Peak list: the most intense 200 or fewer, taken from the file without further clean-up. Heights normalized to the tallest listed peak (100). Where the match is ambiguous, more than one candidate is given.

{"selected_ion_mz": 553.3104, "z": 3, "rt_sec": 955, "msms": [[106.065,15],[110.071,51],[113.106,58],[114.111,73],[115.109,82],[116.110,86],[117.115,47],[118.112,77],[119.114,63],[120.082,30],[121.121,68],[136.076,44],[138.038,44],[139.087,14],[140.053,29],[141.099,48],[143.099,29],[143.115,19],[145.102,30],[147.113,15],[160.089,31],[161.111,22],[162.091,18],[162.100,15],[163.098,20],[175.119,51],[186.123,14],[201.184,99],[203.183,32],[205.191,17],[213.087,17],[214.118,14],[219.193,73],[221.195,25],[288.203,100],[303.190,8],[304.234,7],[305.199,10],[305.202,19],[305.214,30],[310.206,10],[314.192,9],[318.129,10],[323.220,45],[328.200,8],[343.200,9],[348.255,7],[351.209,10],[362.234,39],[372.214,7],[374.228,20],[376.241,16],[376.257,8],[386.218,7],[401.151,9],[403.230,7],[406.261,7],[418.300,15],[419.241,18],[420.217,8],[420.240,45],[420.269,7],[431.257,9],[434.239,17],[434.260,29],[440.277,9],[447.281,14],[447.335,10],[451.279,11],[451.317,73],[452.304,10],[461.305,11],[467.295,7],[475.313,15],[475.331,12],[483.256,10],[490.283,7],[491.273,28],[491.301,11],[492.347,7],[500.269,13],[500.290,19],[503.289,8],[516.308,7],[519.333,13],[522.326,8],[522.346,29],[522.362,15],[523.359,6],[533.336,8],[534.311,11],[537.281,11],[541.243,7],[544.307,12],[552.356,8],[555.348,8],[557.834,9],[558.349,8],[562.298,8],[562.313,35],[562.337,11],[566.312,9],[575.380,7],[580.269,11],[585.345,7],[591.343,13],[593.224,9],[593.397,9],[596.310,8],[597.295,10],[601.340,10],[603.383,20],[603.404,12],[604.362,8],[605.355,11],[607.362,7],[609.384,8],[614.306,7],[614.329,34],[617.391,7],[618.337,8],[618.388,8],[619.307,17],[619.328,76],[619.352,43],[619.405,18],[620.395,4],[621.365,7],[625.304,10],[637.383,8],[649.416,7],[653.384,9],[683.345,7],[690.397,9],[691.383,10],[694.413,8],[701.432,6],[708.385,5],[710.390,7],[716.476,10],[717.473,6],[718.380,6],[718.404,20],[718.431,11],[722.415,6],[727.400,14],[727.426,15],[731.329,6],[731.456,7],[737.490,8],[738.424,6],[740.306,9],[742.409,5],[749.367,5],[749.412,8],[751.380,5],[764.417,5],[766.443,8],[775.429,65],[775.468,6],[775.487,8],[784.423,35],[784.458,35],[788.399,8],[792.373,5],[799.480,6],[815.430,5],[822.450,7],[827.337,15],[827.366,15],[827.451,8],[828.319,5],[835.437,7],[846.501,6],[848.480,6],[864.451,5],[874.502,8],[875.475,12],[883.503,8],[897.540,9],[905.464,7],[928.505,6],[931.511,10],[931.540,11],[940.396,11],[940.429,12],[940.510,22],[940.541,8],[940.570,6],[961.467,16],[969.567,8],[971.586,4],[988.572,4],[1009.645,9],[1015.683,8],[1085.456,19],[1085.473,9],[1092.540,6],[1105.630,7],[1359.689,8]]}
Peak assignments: 175.12: y1 +R; 288.20: y2 +I; 403.23: y3 +D; 500.29: y4 +P; 614.33: y5 +N; 727.40: y6 +I; 784.42: y7 +G; 883.50: y8 +V; 940.51: y9 +G; 434.26: b1 +[+304.2054]-E; 491.27: b2 +G; 562.31: b3 +A; 619.33: b4 +G; 718.40: b5 +V; 775.43: b6 +G; 874.50: b7 +V; 931.51: b8 +G; 483.26: y4-NH3; 596.31: y5-H2O; 597.30: y5-NH3; 710.39: y6-NH3; 544.31: b3-H2O; 406.26: a1; 534.31: a3; 591.34: a4; 846.50: a7; 214.12: internal-GVG; 305.21: cleaved tag; 113.11: reporter; 114.11: reporter; 115.11: reporter; 116.11: reporter; 117.12: reporter; 118.11: reporter; 119.11: reporter; 121.12: reporter
Proposed peptide: [+304.2054]-EGAGVGVGINPDIR (99%)
PTMs: an iTRAQ 8-plex tag on the N-terminus
Calculated mass: 1656.9102 Da
Organism: Arachis hypogaea
Neutral mass: 1656.909 Da
Order taken from the database: none

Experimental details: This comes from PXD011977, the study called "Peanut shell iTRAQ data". The sample analysed here came from Arachis hypogaea. Experimental condition: run type: fraction series; material: shell; extract: high-pH reversed-phase peptide fraction; itraq channels: mixed treatment conditions. The protease used was trypsin. Analysis was carried out on TripleTOF 5600.